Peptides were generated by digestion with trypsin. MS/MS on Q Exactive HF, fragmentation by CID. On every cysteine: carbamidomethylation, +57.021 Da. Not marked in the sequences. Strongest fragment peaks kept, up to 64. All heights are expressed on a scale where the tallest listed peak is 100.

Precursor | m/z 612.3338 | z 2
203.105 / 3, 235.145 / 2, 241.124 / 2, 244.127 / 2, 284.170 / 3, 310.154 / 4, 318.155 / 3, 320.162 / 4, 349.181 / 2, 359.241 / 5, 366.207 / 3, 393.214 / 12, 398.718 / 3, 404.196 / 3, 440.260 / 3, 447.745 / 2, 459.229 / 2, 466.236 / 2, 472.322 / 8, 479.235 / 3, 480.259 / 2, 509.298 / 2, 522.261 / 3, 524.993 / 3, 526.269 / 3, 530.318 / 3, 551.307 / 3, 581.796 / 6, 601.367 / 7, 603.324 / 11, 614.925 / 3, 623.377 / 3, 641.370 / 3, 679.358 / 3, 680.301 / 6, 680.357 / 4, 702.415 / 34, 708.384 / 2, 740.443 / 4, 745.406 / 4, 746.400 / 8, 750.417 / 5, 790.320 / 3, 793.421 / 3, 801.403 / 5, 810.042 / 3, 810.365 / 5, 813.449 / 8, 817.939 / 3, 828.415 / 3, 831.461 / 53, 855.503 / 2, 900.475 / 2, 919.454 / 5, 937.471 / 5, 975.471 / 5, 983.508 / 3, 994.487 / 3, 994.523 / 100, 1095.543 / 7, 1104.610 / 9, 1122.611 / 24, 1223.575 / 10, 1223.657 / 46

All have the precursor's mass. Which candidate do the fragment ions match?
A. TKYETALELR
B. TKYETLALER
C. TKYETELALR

C, i.e. TKYETELALR. Matching the b and y ions to the spectrum gives 7 for A, 7 for B and 9 for C.

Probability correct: 0.99
Assigned peaks: 359.241 y3; 472.322 y4; 601.367 y5; 702.415 y6; 831.461 y7; 994.523 y8; 1122.611 y9; 393.214 b3; 522.261 b4; 813.449 y7-H2O; 1104.610 y9-H2O; 603.324 precursor-H2O 2+